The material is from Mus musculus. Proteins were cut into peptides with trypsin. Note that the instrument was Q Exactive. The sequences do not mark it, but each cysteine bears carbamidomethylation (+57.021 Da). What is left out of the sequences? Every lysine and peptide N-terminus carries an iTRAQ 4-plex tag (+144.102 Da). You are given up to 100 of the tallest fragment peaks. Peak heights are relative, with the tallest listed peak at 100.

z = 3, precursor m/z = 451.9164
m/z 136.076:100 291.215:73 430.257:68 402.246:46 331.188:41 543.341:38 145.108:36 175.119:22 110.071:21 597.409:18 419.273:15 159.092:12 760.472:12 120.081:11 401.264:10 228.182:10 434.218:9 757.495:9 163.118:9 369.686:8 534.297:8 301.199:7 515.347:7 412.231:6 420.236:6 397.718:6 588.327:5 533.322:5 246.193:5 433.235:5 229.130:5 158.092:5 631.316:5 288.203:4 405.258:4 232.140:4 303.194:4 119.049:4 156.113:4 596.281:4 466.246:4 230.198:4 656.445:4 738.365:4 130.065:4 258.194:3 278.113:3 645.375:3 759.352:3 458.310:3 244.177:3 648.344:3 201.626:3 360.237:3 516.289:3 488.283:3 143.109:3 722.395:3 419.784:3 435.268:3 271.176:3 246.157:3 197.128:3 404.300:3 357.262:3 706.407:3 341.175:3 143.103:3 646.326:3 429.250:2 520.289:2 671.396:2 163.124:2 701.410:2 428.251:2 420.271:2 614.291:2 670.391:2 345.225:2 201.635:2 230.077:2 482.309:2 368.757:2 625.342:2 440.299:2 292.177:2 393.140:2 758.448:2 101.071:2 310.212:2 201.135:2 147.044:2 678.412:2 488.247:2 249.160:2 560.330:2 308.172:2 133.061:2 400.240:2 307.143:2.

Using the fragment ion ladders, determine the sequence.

The precursor ion (m/z 451.9164, charge 3+) has a neutral mass of 1352.727 Da.

y-ion series, C-terminus onward, starting at 19.018 (water plus a proton):
y1 291.215: +272.197 = K(+144.10)
y2 419.273: +128.058 = Q
y3 534.297: +115.024 = D
y4 648.344: +114.047 = N
MH+ - last y ion: 705.39 = a gap of unknown composition

b ions read from the N-terminal end; the starting point is a proton (1.007):
b1 331.188: +330.181 = W with the terminal +144.10
b2 430.257: +99.069 = V
b3 543.341: +113.084 = L/I
b4 706.407: +163.066 = Y

The match is the peptide WVIYNDQK. Its calculated mass is 1352.733 Da. The mass differences alone cannot distinguish L from I.

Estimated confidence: confident
Fragment assignments: 291.215 = y1, 419.273 = y2, 534.297 = y3, 648.344 = y4, 331.188 = b1, 430.257 = b2, 543.341 = b3, 706.407 = b4, 401.264 = y2-H2O, 402.246 = y2-NH3, 201.626 = y2-NH3++, 516.289 = y3-H2O, 631.316 = y4-NH3, 303.194 = a1, 515.347 = a3, 678.412 = a4, 230.077 = ND internal, 278.113 = YN internal, 393.140 = YND internal, 101.071 = immonium Q, 136.076 = immonium Y, 159.092 = immonium W, 145.108 = intact tag